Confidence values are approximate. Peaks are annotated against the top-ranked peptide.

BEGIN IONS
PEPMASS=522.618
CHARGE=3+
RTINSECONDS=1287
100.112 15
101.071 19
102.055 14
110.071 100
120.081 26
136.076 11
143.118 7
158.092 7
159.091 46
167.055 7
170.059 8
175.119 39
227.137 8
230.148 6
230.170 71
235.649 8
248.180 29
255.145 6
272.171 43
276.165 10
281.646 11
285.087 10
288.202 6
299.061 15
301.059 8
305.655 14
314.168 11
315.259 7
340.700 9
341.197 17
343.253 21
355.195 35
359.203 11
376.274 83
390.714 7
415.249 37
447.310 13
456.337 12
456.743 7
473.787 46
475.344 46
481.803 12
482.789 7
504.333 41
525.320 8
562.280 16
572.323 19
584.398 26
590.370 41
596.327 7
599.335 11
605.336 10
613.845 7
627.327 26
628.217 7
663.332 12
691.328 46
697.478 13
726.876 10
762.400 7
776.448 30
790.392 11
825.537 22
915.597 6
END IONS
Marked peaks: y1 at 376.274, tag ion at 230.170, imm(W) at 159.091, y2 at 475.344, b4 at 691.328, y3 at 590.370, b2 at 415.249, y4 at 776.448, b4-CH4SO at 627.327, imm(Q) at 101.071, b3 at 562.280, imm(E) at 102.055, a4 at 663.332, b5 at 790.392, a5 at 762.400
Rank 1: [+229.1629]-GQM[+15.9949]EVWDVK[+229.1629]
Reliability: secure, 99%
Also possible: nothing close
PTMs: a TMT 6/10/11-plex tag on the N-terminus, oxidation on M3 and a TMT 6/10/11-plex tag on K9
Formula: C64[13C]8H114N14[15N]2O20S
Explained intensity: 39%
Backbone bonds with an ion: 7 of 8
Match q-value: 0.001
Source protein: Eukaryotic translation initiation factor 2A (EIF2A, Q5ZKC1)
Position in protein: 339-347
Protein's organism: Gallus gallus
Order not shown by the fragments: G1-Q2

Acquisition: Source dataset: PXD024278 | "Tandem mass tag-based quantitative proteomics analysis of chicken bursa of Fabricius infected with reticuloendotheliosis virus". The sample derives from Gallus gallus. Sample conditions: strain: specific-pathogen-free chicken; material: bursa of Fabricius; fraction: 8. The protease used was trypsin. Instrument used: Q Exactive Plus. Fragmentation used: HCD.